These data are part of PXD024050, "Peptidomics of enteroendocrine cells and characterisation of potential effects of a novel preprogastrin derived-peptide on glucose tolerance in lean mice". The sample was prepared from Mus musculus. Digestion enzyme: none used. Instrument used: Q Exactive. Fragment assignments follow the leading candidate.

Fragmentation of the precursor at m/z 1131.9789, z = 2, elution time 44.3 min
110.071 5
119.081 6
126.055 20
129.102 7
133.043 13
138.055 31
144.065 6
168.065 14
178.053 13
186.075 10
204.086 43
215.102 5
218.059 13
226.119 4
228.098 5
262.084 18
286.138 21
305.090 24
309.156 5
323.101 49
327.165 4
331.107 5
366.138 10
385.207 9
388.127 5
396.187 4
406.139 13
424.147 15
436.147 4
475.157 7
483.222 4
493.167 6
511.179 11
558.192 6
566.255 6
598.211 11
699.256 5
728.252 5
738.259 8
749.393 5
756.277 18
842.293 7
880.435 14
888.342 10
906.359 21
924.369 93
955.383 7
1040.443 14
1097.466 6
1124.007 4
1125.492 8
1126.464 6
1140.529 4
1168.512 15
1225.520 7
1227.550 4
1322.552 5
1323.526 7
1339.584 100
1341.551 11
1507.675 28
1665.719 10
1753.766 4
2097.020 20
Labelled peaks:
imm(H) 110.07
imm(C(cam)) 133.04
b2 215.10
C(cam)G internal 218.06
PAG internal 226.12
TC(cam) internal 262.08
b3 286.14
y3-H2O 305.09
y3 323.10
PAGT internal 327.17
b4 385.21
y4-H2O 406.14
y4 424.15
SSTC(cam) internal 436.15
y5-H2O 493.17
y5 511.18
y6 598.21
y7 699.26
y8-H2O 738.26
b7 749.39
y8 756.28
b8 880.44
y10-H2O 906.36
y10 924.37
a11 1140.53
b11 1168.51
b13-NH3 1322.55
b13 1339.58
b15 1507.68
b17 1665.72
Candidate: VDAVINHMC(cam)GAGNPAGTSSTC(cam)GS
P(correct): 0.99
Not ruled out: none in contention
Formula: C88H143N29O35S3
Precursor error: -1.4 ppm
Share of listed intensity explained: 63%
Backbone bonds with an ion: 13 of 22